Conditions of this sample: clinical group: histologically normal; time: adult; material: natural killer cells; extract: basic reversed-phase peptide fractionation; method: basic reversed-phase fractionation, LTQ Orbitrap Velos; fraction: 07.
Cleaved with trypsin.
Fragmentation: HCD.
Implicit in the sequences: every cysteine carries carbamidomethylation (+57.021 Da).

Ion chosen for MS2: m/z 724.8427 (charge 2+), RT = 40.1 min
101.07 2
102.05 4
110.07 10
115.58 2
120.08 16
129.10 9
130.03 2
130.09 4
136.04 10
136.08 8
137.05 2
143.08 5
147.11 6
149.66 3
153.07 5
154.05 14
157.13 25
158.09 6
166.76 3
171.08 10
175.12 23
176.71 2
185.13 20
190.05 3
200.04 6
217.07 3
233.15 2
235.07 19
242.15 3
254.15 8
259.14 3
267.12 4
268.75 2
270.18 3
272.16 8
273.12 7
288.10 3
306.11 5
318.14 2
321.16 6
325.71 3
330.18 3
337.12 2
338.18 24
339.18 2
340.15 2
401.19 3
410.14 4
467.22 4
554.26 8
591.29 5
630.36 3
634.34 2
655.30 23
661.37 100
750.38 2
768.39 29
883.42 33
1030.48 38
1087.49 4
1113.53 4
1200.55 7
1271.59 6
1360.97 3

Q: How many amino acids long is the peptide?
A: Residues: 12.

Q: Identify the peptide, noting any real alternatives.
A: {"IASM[+15.9949]FDLTSEYR": 0.99}

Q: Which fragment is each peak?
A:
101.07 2 unassigned
102.05 4 immonium E
110.07 10 unassigned
115.58 2 unassigned
120.08 16 immonium F
129.10 9 unassigned
130.03 2 unassigned
130.09 4 unassigned
136.04 10 unassigned
136.08 8 immonium Y
137.05 2 unassigned
143.08 5 unassigned
147.11 6 unassigned
149.66 3 unassigned
153.07 5 unassigned
154.05 14 unassigned
157.13 25 a2
158.09 6 y1-NH3
166.76 3 unassigned
171.08 10 unassigned
175.12 23 y1
176.71 2 unassigned
185.13 20 b2
190.05 3 unassigned
200.04 6 unassigned
217.07 3 int(SM[+15.9949]-H2O)
233.15 2 unassigned
235.07 19 int(SM[+15.9949])
242.15 3 unassigned
254.15 8 b3-H2O
259.14 3 unassigned
267.12 4 unassigned
268.75 2 unassigned
270.18 3 unassigned
272.16 8 b3
273.12 7 unassigned
288.10 3 int(ASM[+15.9949]-H2O)
306.11 5 int(ASM[+15.9949])
318.14 2 unassigned
321.16 6 y2-NH3
325.71 3 unassigned
330.18 3 unassigned
337.12 2 unassigned
338.18 24 y2
339.18 2 unassigned
340.15 2 unassigned
401.19 3 b4-H2O
410.14 4 int(M[+15.9949]FD)
467.22 4 y3
554.26 8 y4
591.29 5 unassigned
630.36 3 unassigned
634.34 2 unassigned
655.30 23 y5
661.37 100 unassigned
750.38 2 y6-H2O
768.39 29 y6
883.42 33 y7
1030.48 38 y8
1087.49 4 unassigned
1113.53 4 y9-CH4SO
1200.55 7 y10-CH4SO
1271.59 6 y11-CH4SO
1360.97 3 unassigned

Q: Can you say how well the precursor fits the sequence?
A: Taking 724.8399 as the calculated m/z, the error equals +3.8 ppm.

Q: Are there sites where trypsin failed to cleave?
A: None were missed.